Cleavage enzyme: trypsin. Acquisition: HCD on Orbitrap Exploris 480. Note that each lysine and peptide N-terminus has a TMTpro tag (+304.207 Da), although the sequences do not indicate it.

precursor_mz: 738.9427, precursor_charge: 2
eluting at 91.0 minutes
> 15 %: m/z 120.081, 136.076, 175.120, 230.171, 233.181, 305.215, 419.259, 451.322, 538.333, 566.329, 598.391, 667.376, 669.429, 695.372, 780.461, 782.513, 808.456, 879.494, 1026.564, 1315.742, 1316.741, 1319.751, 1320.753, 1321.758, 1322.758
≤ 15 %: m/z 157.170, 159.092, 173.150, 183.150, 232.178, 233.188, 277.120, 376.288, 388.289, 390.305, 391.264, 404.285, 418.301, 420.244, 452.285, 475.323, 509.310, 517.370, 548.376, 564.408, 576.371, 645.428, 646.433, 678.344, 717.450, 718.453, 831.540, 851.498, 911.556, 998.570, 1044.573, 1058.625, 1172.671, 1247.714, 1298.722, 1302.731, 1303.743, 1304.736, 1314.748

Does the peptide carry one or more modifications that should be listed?
Negative.

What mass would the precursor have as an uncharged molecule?
1475.871 Da, calculated as (m/z − 1.00728) × 2.

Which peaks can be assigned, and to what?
{"y1+ +K": 451.322, "y2+ +F": 598.391, "y3+ +A": 669.429, "y4+ +I": 782.513, "y5+ +E": 911.556, "y6+ +F": 1058.625, "b1+ +N": 419.259, "b2+ +F": 566.329, "b3+ +E": 695.372, "b4+ +I": 808.456, "b5+ +A": 879.494, "b6+ +F": 1026.564, "b3-NH3+": 678.344, "a1+": 391.264, "a2+": 538.333, "a3+": 667.376, "a4+": 780.461, "a5+": 851.498, "a6+": 998.570, "int FE": 277.120, "imm(F)": 120.081, "whole tag": 305.215}

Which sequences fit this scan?
NFEIAFK
ID confidence: 99%